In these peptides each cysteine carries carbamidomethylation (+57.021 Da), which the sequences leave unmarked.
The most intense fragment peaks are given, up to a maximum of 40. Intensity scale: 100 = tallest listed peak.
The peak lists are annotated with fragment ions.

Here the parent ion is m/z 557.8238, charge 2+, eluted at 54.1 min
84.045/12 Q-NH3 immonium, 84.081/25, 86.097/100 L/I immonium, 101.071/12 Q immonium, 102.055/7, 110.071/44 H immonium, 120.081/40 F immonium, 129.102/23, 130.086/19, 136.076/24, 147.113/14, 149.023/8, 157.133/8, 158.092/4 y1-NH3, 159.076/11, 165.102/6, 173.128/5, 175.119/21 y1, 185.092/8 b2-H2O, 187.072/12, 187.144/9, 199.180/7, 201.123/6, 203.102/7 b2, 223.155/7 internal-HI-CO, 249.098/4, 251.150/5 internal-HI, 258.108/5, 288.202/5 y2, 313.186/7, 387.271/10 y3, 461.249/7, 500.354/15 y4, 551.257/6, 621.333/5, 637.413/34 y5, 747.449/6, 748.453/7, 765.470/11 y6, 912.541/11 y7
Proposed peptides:
- TTFQHIVLR (confidence 99%)
Modifications: none; Elemental formula: C51H83N15O13; Monoisotopic mass: 1113.6295 Da; Explained intensity: 60%; Protein: Camp-dependent protein kinase regulatory chain,putative (G4LUC8); Location: 188-196; Taxon: Schistosoma mansoni; Precursor neutral mass: 1113.633 Da

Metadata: The analysed material came from Schistosoma mansoni. Recorded for this sample: material: male head; time: adult, 45 days after mouse infection; sex: male. Digestion protease: trypsin.